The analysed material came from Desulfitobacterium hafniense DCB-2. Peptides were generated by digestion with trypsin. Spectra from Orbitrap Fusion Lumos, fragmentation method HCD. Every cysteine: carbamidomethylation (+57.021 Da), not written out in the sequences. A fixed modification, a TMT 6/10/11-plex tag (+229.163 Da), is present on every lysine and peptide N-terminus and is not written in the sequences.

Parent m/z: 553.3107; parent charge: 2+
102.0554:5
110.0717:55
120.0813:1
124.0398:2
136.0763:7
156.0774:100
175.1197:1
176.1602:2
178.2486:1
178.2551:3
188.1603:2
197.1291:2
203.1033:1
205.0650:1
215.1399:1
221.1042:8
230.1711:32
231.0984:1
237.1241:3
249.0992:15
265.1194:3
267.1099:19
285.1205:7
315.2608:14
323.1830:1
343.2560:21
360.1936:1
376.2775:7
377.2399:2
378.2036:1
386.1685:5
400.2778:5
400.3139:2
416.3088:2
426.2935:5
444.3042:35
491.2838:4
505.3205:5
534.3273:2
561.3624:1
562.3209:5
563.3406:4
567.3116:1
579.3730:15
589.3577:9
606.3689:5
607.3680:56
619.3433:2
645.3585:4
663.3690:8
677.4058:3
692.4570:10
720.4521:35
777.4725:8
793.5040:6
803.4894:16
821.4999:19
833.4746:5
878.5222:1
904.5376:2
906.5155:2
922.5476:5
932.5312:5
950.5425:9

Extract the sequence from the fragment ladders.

The neutral mass is 1104.607 Da for the 2+ precursor at m/z 553.3107.

From the C-terminus, the y series, with water plus one proton (19.018) as its origin:
y1 156.0774: +137.0596 = H
y2 285.1205: +129.0431 = E
y3 386.1685: +101.0480 = T
Difference between MH+ and the last y ion: 719.45 = a gap of unknown composition

b ladder from the N-terminus, baseline proton = 1.007:
b1 343.2560: +342.2487 = L/I with the terminal +229.16
b2 444.3042: +101.0482 = T
b3 607.3680: +163.0638 = Y
b4 720.4521: +113.0841 = L/I
b5 821.4999: +101.0478 = T
b6 950.5425: +129.0426 = E
End of the b ladder to MH+ - H2O: 137.06 = H

The peptide comes out as ITYLTEH, calculated mass 1104.602 Da. The mass differences alone cannot distinguish L from I.

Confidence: 99%
What each peak is: [(156.08, "y1"), (285.12, "y2"), (386.17, "y3"), (343.26, "b1"), (444.30, "b2"), (607.37, "b3"), (720.45, "b4"), (821.50, "b5"), (950.54, "b6"), (267.11, "y2-H2O"), (426.29, "b2-H2O"), (589.36, "b3-H2O"), (803.49, "b5-H2O"), (932.53, "b6-H2O"), (315.26, "a1"), (416.31, "a2"), (579.37, "a3"), (692.46, "a4"), (793.50, "a5"), (922.55, "a6"), (197.13, "internal-LT-H2O"), (203.10, "internal-TE-CO"), (215.14, "internal-LT"), (231.10, "internal-TE"), (237.12, "internal-TY-CO"), (265.12, "internal-TY"), (360.19, "internal-TYL-H2O"), (378.20, "internal-TYL"), (102.06, "E immonium"), (110.07, "H immonium"), (136.08, "Y immonium"), (230.17, "tag ion")]